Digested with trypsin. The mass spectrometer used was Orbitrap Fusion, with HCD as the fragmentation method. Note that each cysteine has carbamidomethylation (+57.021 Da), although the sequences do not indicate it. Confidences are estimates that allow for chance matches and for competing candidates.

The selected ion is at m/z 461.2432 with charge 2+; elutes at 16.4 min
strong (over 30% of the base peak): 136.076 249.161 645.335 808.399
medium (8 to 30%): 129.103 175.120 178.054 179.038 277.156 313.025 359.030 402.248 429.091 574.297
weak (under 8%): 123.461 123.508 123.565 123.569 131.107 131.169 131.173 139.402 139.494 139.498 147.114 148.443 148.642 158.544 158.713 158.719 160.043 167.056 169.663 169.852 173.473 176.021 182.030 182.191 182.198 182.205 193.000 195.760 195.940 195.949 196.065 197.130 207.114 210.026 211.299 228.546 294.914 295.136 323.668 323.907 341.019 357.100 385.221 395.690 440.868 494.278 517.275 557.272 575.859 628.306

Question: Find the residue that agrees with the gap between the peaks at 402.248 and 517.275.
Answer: Taking the difference yields 115.027, in agreement with aspartate (D), residue mass 115.027.

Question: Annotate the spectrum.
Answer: {"Imm-Y": 136.076, "y1": 175.120, "a2": 249.161, "b2": 277.156, "y3-NH3": 385.221, "y3": 402.248, "y4": 517.275, "y5-NH3": 557.272, "y5": 574.297, "y6-NH3": 628.306, "y6": 645.335, "y7": 808.399}

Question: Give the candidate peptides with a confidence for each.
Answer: IYAGDNLR 99%

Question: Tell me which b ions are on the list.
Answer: b2.